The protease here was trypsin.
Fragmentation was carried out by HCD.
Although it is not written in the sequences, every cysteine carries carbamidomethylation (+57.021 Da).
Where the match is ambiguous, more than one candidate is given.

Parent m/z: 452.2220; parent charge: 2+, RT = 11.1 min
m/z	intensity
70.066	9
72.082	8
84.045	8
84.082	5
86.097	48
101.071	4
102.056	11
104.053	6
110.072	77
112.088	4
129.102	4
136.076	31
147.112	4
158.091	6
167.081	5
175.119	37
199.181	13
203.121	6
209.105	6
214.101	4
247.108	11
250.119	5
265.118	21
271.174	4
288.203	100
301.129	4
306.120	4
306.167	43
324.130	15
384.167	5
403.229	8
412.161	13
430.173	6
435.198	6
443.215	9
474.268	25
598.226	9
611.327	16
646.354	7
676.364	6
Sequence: EYHADIR (confident, 99%)
Modified residues: none
Theoretical neutral mass: 902.4246 Da
Precursor error: +5.3 ppm
Precursor neutral mass: 902.429 Da
Fragment annotation: 84.045 imm E-H2O, 86.097 imm L/I, 102.056 a1, 110.072 imm H, 112.088 imm R-NH3, 136.076 imm Y, 158.091 y1-NH3, 175.119 y1, 209.105 internal-HA, 265.118 a2, 271.174 y2-NH3, 288.203 y2, 301.129 internal-YH, 306.167 y5^2, 324.130 internal-HAD, 403.229 y3, 412.161 b3-H2O, 430.173 b3, 443.215 parent-H2O^2, 474.268 y4, 598.226 b5-H2O, 611.327 y5